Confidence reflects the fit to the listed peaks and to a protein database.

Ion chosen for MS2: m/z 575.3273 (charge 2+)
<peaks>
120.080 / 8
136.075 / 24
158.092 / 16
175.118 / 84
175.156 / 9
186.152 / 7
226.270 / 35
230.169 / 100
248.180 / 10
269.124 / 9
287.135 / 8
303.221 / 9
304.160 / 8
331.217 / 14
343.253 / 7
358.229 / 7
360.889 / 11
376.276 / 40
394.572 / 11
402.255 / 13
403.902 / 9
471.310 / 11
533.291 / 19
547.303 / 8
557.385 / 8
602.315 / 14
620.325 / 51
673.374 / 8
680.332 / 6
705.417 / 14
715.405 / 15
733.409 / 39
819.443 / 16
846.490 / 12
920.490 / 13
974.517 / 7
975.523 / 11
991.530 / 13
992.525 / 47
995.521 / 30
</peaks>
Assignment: (+229.16)-TAMSLIER (0.99)
Elemental formula: C46[13C]4H89N12[15N]O15S
Monoisotopic mass: 1148.6426 Da
Error: -2.2 ppm
Explained intensity: 57%
Bonds covered: 7 of 7
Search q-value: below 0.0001
Taxon: Homo sapiens
Measured neutral mass: 1148.640 Da
Fragment ions:
m/z 230.17: cleaved tag
m/z 175.12: y(1)
m/z 620.33: b(4)
m/z 733.41: b(5)
m/z 533.29: b(3)
m/z 819.44: y(7)
m/z 158.09: y(1)-NH3
m/z 715.41: b(5)-H2O
m/z 705.42: a(5)
m/z 602.32: b(4)-H2O
m/z 331.22: b(1)
m/z 402.26: b(2)
m/z 846.49: b(6)
m/z 975.52: b(7)
m/z 303.22: a(1)
m/z 287.14: y(2)-NH3
m/z 304.16: y(2)

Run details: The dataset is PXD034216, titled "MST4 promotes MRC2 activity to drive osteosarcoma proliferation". The sample was obtained from Homo sapiens. Conditions of this sample: strain: SaOS-2; material: osteosarcoma cells; tmt mix: MST4 overexpression and empty vector control, three replicates each. The digesting enzyme was trypsin. Spectra were recorded on Orbitrap Fusion using HCD fragmentation.